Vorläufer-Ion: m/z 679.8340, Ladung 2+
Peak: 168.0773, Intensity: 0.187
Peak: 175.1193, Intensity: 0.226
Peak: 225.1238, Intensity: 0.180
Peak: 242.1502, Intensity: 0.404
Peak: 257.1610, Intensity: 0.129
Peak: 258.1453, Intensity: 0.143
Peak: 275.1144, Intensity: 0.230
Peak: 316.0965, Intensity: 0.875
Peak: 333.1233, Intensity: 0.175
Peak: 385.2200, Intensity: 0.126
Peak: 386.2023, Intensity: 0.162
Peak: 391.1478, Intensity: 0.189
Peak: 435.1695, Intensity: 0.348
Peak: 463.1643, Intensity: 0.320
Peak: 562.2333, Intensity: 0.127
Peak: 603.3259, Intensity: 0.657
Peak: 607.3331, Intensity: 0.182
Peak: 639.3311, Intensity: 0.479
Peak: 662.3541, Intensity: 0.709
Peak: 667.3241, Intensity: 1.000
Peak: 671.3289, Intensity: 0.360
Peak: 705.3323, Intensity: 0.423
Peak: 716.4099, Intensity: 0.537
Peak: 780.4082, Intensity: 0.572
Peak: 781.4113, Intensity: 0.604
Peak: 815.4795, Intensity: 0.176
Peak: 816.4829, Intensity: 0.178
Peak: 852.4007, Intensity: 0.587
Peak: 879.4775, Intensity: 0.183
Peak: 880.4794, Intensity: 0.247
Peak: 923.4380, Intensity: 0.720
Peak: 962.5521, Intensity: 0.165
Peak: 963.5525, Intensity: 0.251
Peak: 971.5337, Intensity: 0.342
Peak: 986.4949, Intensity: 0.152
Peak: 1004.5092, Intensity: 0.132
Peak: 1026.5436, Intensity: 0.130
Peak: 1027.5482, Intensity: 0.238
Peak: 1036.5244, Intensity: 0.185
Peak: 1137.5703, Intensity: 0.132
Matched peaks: {"175.12": "y1 +R", "667.32": "y5", "780.41": "y6 +L", "879.48": "y7 +V", "1026.54": "y8 +F", "333.12": "b3 +QGM[Oxidation]", "603.33": "y5-CH4SO", "716.41": "y6-CH4SO", "815.48": "y7-CH4SO", "962.55": "y8-CH4SO", "168.08": "b2-H2O", "316.10": "b3-NH3", "463.16": "b4-NH3", "562.23": "b5-NH3", "816.48": "y7-CH4SO isotope"}
Plausible peptides: {"QGM[Oxidation]FVLPFM[Oxidation]TR": "99%"}
Chemical formula: C61H95N15O16S2
Calculated monoisotopic mass: 1357.6523 Da
Mass error: +0.9 ppm
Explained intensity: 42%
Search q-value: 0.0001
Organism: Chlamydomonas reinhardtii
Measured neutral mass: 1357.653 Da
Residues whose order the peaks leave open: Q1-M3, P7-T10

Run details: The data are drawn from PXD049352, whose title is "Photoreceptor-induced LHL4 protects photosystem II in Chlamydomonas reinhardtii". This one is from Chlamydomonas reinhardtii. Cleaved with trypsin. Instrument | Orbitrap Exploris 480.